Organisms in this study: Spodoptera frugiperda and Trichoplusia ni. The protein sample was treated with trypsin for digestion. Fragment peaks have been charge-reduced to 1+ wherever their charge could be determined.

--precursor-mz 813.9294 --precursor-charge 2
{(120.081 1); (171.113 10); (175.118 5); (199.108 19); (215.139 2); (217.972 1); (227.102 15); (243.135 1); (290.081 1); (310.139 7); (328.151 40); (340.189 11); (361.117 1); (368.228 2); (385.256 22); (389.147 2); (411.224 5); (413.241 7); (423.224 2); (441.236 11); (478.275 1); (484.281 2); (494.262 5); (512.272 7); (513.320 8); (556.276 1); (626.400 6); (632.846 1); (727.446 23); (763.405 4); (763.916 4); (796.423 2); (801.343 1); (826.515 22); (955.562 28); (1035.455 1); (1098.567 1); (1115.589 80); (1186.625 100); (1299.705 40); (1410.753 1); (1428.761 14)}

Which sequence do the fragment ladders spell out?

The neutral mass calculated from the precursor m/z 813.9294 and charge 2+ is 1625.844 Da.

Start at 19.018 (water plus a proton) and follow the y series from the C-terminus:
y1 175.118: +156.100 = R
y3 385.256: +210.138 = possibly L/I + P
y4 513.320: +128.064 = Q
y5 626.400: +113.080 = L/I
y6 727.446: +101.046 = T
y7 826.515: +99.069 = V
y8 955.562: +129.047 = E
y9 1115.589: +160.027 = C(+57.02)
y10 1186.625: +71.036 = A
y11 1299.705: +113.080 = L/I
y12 1428.761: +129.056 = E
Last y ion to MH+: 198.09 = possibly P + T

Reading from the N-terminal end, the b series starts at a proton (1.007):
b2 199.108: +198.101 = possibly P + T
b3 328.151: +129.043 = E
b4 441.236: +113.085 = L/I
b5 512.272: +71.036 = A
b7 801.343: +289.071 = possibly C(+57.02) + E

Partial sequence: [gap 198.101]ELAC[Carbamidomethyl]EVTLQ[gap 210.138]R. Mass does not tell L from I, so L stands for either.

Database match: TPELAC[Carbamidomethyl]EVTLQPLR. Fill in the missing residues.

- TP: calculated 198.100, observed 198.101
- PL: calculated 210.137, observed 210.138
The peptide's calculated mass is 1625.845 Da.

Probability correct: 99%
Identified fragments: {"171.11": "a2", "175.12": "y1", "199.11": "b2", "215.14": "TL internal", "227.10": "PE internal", "243.14": "EL internal", "290.08": "C[Carbamidomethyl]E internal", "310.14": "b3-18", "328.15": "b3", "340.19": "PEL internal", "361.12": "AC[Carbamidomethyl]E internal", "368.23": "y3-17", "385.26": "y3", "389.15": "C[Carbamidomethyl]EV internal", "411.22": "PELA internal", "413.24": "a4", "423.22": "b4-18", "441.24": "b4", "494.26": "b5-18", "512.27": "b5", "513.32": "y4", "626.40": "y5", "727.45": "y6", "763.41": "y13^2+", "801.34": "b7", "826.52": "y7", "955.56": "y8", "1098.57": "y9-17", "1115.59": "y9", "1186.63": "y10", "1299.71": "y11", "1410.75": "y12-18", "1428.76": "y12"}